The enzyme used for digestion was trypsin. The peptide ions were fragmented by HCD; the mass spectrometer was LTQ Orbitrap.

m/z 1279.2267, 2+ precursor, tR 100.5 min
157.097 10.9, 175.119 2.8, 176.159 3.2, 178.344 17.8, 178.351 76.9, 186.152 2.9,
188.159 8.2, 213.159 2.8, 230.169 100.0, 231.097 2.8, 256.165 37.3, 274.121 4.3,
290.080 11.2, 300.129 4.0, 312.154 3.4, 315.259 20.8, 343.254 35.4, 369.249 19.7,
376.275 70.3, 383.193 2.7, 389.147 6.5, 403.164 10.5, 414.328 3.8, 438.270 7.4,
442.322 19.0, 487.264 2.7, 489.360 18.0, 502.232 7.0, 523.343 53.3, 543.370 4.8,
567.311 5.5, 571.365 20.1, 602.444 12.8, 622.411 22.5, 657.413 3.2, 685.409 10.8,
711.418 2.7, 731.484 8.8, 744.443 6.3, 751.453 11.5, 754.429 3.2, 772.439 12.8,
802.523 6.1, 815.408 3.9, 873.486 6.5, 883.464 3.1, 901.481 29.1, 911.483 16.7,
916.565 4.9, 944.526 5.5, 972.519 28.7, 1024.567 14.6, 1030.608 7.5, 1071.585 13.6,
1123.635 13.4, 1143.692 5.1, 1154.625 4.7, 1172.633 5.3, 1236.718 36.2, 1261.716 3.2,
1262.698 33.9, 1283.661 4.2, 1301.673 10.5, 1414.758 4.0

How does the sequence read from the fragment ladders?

The neutral mass is 2556.439 Da for the 2+ precursor at m/z 1279.2267.

The y-ion series, read from the C-terminus, with a start of 19.018 (water plus a proton):
y1 376.275: +357.257 = K(+229.16)
y2 489.360: +113.085 = L/I
y3 602.444: +113.084 = L/I
y4 731.484: +129.040 = E
y5 802.523: +71.039 = A
y6 916.565: +114.042 = N
y7 1030.608: +114.043 = N
y8 1143.692: +113.084 = L/I
MH+ exceeds the last y ion by 1413.75, corresponding to a stretch of undetermined residues

Beginning at a proton (1.007), read the b ions from the N-terminus:
b1 343.254: +342.247 = L/I with the terminal +229.16
b2 442.322: +99.068 = V
b3 571.365: +129.043 = E
b4 685.409: +114.044 = N
b5 772.439: +87.030 = S
b6 901.481: +129.042 = E
b7 972.519: +71.038 = A
b8 1071.585: +99.066 = V
b9 1172.633: +101.048 = T
b10 1301.673: +129.040 = E
b11 1414.758: +113.085 = L/I

Calculated mass 2556.442 Da; matched peptide [TMT6plex]-IVENSEAVTEILNNAELLK[TMT6plex]. The steps do not tell L from I, so the letters chosen there are not shown by the ladders.

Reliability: confident, 99%
Peak annotations: [(376.275, "y1"), (489.360, "y2"), (602.444, "y3"), (731.484, "y4"), (802.523, "y5"), (916.565, "y6"), (1030.608, "y7"), (1143.692, "y8"), (343.254, "b1"), (442.322, "b2"), (571.365, "b3"), (685.409, "b4"), (772.439, "b5"), (901.481, "b6"), (972.519, "b7"), (1071.585, "b8"), (1172.633, "b9"), (1301.673, "b10"), (1414.758, "b11"), (754.429, "b5-H2O"), (883.464, "b6-H2O"), (1154.625, "b9-H2O"), (1283.661, "b10-H2O"), (315.259, "a1"), (414.328, "a2"), (543.370, "a3"), (657.413, "a4"), (744.443, "a5"), (873.486, "a6"), (944.526, "a7"), (300.129, "NNA internal"), (230.169, "intact tag")]